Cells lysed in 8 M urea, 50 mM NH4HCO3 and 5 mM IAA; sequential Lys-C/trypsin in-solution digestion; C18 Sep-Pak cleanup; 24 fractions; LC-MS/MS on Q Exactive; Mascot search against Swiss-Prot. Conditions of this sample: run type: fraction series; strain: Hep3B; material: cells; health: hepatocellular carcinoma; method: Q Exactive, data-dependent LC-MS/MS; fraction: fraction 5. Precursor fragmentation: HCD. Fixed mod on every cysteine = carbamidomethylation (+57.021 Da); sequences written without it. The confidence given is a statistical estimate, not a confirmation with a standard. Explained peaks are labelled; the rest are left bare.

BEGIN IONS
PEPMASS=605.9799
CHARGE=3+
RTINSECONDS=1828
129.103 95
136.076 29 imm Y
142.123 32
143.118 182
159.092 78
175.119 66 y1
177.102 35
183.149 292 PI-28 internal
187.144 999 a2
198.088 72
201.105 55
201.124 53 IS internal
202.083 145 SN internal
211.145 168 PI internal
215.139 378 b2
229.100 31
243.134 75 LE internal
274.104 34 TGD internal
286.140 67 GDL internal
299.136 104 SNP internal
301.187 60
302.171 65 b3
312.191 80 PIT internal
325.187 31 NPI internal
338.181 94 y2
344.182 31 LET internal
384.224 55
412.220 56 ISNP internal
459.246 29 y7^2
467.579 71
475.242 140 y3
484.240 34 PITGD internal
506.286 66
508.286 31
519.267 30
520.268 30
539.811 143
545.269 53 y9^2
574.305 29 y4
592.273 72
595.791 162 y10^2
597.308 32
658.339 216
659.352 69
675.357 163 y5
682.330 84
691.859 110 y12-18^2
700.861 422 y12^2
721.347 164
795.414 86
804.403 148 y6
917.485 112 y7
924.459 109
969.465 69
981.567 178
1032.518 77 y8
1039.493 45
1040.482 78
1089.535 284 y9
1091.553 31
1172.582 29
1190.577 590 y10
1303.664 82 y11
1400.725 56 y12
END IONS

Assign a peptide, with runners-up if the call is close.
TISNPITGDLETVHYR, 0.99

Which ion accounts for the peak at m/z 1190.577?
The signal at m/z 1190.577 is annotated y10: the last 10 residues (TGDLETVHYR), charge 1+.

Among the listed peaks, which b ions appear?
b2 and b3.